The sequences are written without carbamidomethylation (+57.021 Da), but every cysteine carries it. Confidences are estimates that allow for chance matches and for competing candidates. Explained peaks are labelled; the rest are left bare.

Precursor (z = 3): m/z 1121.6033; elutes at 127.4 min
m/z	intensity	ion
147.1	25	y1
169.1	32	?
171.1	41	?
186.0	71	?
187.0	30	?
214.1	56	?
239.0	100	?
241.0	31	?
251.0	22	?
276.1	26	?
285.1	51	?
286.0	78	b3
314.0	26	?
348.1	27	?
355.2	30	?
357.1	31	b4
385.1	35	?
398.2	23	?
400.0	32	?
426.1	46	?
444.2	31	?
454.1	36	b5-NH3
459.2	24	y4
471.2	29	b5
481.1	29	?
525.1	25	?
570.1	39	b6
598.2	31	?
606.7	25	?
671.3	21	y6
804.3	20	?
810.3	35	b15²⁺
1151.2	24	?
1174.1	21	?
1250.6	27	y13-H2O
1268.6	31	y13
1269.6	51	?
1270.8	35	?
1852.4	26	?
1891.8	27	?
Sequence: ADVANVVGFIDDQQFGE(+14.02)FKPAVGTTALVNVVK
Reliability: 25%
Other contenders: ADVANVVGFID(+14.02)DQQFGEFKPAVGTTALVNVVK (confidence 5%); ADVANVVGFIDD(+14.02)QQFGEFKPAVGTTALVNVVK (confidence 5%)
These differ only in where the modification sits.

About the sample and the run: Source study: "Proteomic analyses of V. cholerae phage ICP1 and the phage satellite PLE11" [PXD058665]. Organisms in this study: Vibrio cholerae O1 biovar El Tor str. N16961 and Vibrio phage ICP1_2006_E. Proteins were cut into peptides with trypsin. MS/MS on Orbitrap Fusion Lumos, fragmentation by HCD. Fragments were measured at unit resolution, so match them within 0.5 m/z.